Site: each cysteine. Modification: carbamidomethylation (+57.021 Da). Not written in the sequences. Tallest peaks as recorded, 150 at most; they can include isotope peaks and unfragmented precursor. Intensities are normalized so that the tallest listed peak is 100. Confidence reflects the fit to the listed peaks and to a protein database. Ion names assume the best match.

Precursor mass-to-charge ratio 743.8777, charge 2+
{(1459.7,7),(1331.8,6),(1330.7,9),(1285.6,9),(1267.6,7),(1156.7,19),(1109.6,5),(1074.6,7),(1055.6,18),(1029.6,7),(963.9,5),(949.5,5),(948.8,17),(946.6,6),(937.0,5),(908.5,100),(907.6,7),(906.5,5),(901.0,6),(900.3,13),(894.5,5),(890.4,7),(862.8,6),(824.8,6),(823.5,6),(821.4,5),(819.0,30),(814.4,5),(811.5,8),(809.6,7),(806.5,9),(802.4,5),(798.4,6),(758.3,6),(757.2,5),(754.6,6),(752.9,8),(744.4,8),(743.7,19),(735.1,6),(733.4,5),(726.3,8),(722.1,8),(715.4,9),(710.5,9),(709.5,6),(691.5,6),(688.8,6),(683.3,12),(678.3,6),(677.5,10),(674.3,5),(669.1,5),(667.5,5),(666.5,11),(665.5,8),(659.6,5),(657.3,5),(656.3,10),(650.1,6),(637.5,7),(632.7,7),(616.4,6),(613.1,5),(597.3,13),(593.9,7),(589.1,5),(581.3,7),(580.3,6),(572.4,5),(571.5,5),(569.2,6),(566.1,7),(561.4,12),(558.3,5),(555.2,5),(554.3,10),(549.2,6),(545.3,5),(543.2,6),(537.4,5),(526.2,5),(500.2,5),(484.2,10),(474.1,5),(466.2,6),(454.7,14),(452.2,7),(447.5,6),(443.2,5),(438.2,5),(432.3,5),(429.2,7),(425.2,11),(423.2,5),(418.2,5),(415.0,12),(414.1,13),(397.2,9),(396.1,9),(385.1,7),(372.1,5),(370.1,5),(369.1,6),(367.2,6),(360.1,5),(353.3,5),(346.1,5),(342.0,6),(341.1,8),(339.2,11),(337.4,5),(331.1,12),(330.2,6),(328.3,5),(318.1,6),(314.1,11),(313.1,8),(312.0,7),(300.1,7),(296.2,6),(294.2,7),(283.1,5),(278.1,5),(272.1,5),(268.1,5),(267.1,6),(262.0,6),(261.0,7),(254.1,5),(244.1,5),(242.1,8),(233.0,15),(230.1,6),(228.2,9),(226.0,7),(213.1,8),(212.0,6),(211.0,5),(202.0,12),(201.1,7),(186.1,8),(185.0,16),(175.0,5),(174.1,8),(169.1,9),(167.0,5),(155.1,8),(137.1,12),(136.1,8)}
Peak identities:
| m/z | ion |
|---|---|
| 155.1 | y1 |
| 484.2 | y4 |
| 597.3 | y5 |
| 710.5 | y6 |
| 811.5 | y7 |
| 908.5 | y8 |
| 454.7 | y8++ |
| 1055.6 | y9 |
| 1156.7 | y10 |
| 1285.6 | y11 |
| 202.0 | b2 |
| 331.1 | b3 |
| 432.3 | b4 |
| 890.4 | b8 |
| 137.1 | y1-H2O |
| 466.2 | y4-H2O |
| 580.3 | y5-NH3 |
| 397.2 | y7-H2O++ |
| 1267.6 | y11-H2O |
| 185.0 | b2-NH3 |
| 313.1 | b3-H2O |
| 314.1 | b3-NH3 |
| 414.1 | b4-H2O |
| 174.1 | a2 |
Putative peptide: NSETFPTILEEAK[Label:13C(6)15N(2)] (99%)
Modifications: a heavy SILAC label on K13
Chemical formula: C59[13C]6H103N13[15N]2O24
Calculated mass: 1485.7442 Da
Error: -2.3 ppm
Cleavages seen: 9 of 12
Taxon: Homo sapiens
Precursor neutral mass: 1485.741 Da
Stretches of unproven order: N1-S2, E10-A12

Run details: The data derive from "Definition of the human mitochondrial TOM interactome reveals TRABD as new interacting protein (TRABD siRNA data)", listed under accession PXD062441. This one is from Homo sapiens. SILAC-labelled HEK293 Flp-In T-REx cells, siRNA knockdown for 72 h, equal lysate amounts mixed, urea lysis, reduction/alkylation, tryptic in-solution digestion; Vanquish Neo UHPLC coupled to Orbitrap Ascend Tribrid. Conditions of this sample: strain: HEK293 Flp-In T-REx; material: whole cell lysate; medium: SILAC DMEM high glucose with 10% dialyzed FBS; time: 72 h after siRNA transfection; silac mix: TRABD siRNA versus non-targeting siRNA. The proteins underwent trypsin digestion. The fragmentation method was HCD, and the measurements were made on Orbitrap Ascend. Low-resolution MS/MS; allow 0.5 m/z on fragment masses.